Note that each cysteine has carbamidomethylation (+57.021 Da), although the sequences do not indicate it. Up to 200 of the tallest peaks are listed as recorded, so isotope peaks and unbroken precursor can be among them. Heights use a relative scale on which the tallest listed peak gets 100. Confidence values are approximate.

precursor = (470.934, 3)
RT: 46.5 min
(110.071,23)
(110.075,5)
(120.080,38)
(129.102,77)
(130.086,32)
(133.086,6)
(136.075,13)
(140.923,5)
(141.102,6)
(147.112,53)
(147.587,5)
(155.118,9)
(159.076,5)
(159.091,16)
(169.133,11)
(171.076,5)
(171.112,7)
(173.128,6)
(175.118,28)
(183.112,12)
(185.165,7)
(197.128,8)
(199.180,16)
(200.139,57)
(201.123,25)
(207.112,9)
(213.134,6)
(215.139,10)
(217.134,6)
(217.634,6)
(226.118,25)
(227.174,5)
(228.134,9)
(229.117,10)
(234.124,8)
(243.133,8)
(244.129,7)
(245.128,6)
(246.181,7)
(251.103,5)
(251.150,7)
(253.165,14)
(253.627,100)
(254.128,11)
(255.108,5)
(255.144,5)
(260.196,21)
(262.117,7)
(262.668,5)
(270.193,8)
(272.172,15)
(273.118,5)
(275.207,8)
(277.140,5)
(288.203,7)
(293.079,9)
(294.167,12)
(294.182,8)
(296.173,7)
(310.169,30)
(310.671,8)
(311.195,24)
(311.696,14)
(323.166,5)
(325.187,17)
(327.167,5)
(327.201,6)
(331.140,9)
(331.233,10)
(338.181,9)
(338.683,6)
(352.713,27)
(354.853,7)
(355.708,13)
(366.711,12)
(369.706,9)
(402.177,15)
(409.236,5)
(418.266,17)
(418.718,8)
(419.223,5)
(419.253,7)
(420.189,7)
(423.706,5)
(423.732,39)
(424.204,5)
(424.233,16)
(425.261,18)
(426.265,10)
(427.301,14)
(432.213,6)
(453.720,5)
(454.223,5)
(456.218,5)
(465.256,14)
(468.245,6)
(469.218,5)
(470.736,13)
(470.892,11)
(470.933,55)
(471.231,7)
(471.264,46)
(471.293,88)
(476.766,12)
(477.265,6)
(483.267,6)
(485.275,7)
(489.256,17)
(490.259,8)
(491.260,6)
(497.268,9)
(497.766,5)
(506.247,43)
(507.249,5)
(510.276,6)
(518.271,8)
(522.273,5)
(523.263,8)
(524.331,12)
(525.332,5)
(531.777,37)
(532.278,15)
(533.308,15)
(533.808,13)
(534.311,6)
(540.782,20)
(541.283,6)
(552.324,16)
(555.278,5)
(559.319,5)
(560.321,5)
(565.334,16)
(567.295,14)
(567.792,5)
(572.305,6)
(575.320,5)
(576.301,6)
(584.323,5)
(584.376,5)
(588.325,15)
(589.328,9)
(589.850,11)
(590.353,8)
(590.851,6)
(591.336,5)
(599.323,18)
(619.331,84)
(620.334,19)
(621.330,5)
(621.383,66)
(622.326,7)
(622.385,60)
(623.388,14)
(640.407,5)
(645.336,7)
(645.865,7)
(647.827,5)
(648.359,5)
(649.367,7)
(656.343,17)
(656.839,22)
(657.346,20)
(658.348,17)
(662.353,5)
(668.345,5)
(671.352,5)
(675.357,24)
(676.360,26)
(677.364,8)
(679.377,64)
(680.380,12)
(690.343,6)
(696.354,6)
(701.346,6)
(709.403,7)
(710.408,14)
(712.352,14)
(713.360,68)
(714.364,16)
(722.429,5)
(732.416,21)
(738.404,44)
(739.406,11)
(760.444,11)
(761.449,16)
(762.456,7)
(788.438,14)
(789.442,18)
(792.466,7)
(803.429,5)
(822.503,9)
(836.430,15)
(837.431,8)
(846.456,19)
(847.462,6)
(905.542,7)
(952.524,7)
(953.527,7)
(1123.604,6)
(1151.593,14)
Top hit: HRPDLINFSALK
Certainty: 99%
Modified residues: none | Explained intensity: 43% | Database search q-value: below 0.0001 | Protein: MICAL-like protein 2 (MICALL2, Q8IY33) | Precursor neutral mass: 1409.780 Da | Order taken from the database: H1-R2, P3-D4
Explained peaks:
147.11 y1 +K
260.20 y2 +L
331.23 y3 +A
418.27 y4 +S
565.33 y5 +F
679.38 y6 +N
792.47 y7 +I
905.54 y8 +L
559.32 y10++ +PD
294.17 b2 +HR
147.59 b2++
506.25 b4 +PD
253.63 b4++
619.33 b5 +L
310.17 b5++
732.42 b6 +I
366.71 b6++
846.46 b7 +N
423.73 b7++
497.27 b8++ +F
540.78 b9++ +S
1151.59 b10 +A
576.30 b10++
129.10 y1-H2O
130.09 y1-NH3
201.12 y4-NH3++
662.35 y6-NH3
277.14 b2-NH3
531.78 b9-H2O++
567.30 b10-H2O++
591.34 a5
1123.60 a10
465.26 parent-NH3+++
470.93 parent+++
159.08 internal SA
199.18 internal LI-CO
200.14 internal IN-CO
227.17 internal LI
228.13 internal IN
229.12 internal DL
234.12 internal NF-CO
262.12 internal NF
420.19 internal NFSA
110.07 imm(H)
120.08 imm(F)
254.13 b4++ M+1
310.67 b5++ M+1
424.23 b7++ M+1
471.26 parent+++ M+1
497.77 b8++ M+1
507.25 b4 M+1
532.28 b9-H2O++ M+1
541.28 b9++ M+1
567.79 b10-H2O++ M+1
620.33 b5 M+1
680.38 y6 M+1
847.46 b7 M+1

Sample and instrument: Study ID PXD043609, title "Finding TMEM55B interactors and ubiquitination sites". The sample was prepared from Homo sapiens. The sample: strain: U2OS; material: cells; genotype: overexpression of TMEM55B-GFP; extract: GFP immunoprecipitation, gel bands. For digestion, trypsin was used. Instrument and fragmentation method: Orbitrap Fusion Lumos, HCD.